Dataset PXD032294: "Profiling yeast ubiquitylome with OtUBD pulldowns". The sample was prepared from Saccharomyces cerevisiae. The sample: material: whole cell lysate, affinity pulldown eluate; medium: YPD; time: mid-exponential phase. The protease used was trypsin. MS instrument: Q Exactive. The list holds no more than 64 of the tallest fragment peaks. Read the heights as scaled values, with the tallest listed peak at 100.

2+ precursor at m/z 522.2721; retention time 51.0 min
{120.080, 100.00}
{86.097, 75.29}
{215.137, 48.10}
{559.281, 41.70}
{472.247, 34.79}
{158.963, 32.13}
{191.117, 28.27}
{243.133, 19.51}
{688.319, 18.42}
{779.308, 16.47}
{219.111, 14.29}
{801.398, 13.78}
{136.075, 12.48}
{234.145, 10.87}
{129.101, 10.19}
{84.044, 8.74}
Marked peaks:
y4	472.25
y5	559.28
y6	688.32
y7	801.40
b2	243.13
y1-H2O	129.10
a2	215.14
immonium E-H2O	84.04
immonium L/I	86.10
Top hit: ELLESPNNK
Match probability: 0.99
Modifications: none; Calculated mass: 1042.5295 Da; Share of listed intensity explained: 56%; Protein's organism: Saccharomyces cerevisiae; Neutral mass: 1042.530 Da